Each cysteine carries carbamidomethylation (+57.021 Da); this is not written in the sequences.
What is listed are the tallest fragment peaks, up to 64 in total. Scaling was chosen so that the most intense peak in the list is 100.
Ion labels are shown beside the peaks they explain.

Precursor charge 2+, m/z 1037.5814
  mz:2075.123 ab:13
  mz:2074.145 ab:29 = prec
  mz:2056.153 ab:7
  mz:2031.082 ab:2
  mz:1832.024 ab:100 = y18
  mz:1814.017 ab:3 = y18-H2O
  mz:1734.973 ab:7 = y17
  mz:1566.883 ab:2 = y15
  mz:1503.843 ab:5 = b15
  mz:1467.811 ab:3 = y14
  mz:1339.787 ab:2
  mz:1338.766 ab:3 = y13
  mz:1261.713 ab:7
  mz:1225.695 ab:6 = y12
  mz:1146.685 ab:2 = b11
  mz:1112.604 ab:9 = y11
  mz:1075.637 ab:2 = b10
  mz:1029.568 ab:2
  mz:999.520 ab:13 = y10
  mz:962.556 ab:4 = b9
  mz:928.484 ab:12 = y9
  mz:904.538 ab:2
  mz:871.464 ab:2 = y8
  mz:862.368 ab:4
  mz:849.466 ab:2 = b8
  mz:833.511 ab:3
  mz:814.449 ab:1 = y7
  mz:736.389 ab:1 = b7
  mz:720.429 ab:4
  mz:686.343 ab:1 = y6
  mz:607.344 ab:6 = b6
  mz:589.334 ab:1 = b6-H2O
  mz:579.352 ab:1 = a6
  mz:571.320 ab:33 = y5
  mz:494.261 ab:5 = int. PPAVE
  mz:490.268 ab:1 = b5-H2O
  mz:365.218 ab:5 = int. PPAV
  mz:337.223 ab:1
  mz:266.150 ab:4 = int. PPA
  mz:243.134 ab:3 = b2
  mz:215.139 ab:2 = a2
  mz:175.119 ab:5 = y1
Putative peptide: ELPPAVELLLAGGKDPLADR (0.99)
Modified residues: none
Molecular formula: C93H156N24O29
Share of listed intensity explained: 85%
Cleavages seen: 14 of 19
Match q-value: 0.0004

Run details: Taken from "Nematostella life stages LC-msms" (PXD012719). The sample was sourced from Nematostella vectensis. The protease here was trypsin. Instrument for these spectra: Q Exactive. Fragment m/z values are singly charged equivalents where a charge could be assigned, and as recorded otherwise.